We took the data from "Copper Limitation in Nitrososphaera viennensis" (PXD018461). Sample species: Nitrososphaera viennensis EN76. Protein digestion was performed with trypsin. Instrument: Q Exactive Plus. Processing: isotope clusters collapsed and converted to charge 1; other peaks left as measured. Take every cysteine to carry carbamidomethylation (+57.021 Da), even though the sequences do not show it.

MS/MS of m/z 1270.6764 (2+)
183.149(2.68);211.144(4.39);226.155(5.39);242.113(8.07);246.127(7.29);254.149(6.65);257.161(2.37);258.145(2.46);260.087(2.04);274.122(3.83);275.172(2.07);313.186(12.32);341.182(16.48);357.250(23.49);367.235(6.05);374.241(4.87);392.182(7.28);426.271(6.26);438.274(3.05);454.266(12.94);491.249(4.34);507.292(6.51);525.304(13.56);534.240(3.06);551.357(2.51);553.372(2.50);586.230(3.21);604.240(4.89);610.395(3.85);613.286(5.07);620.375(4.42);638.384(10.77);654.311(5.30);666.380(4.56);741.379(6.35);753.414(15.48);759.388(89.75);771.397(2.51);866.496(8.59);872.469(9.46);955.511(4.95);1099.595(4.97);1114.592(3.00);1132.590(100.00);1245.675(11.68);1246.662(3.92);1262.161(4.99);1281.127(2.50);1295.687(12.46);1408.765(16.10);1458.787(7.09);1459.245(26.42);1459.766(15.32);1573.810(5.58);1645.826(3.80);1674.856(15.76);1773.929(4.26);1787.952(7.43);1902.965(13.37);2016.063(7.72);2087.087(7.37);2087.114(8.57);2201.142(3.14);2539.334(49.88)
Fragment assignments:
y4 534.240
y6 759.388
y7 872.469
y9 1132.590
y10 1245.675
y12 1458.787
y13 1573.810
y14 1674.856
y15 1787.952
y16 1902.965
y17 2016.063
y18 2087.087
b3 242.113
b4 341.182
b5 454.266
b6 525.304
b7 638.384
b8 753.414
b9 866.496
b13 1295.687
b14 1408.765
y2-H2O 258.145
y6-H2O 741.379
b6-H2O 507.292
b7-H2O 620.375
a4 313.186
a5 426.271
a7 610.395
parent-NH3++ 1262.161
int IP-CO 183.149
int IP 211.144
int PK 226.155
int PGV 254.149
int PGVI 367.235
int PGVIA 438.274
int PGVIAL 551.357
int PKEEE 613.286
Rank 1: SPGVIALDITDNVIPYIPKEEEK
Match confidence: high
Mods: none
Monoisotopic mass: 2539.3421 Da
Precursor mass error: -1.5 ppm
Explained intensity: 69%
Bonds covered: 14 of 22
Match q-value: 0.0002
From protein: aspartate-semialdehyde dehydrogenase (asd, A0A060HJF8)
Residues: 190-212
Organism: Nitrososphaera viennensis
Order not shown by the fragments: S1-G3, N12-V13, P15-Y16, P18-K19, E20-K23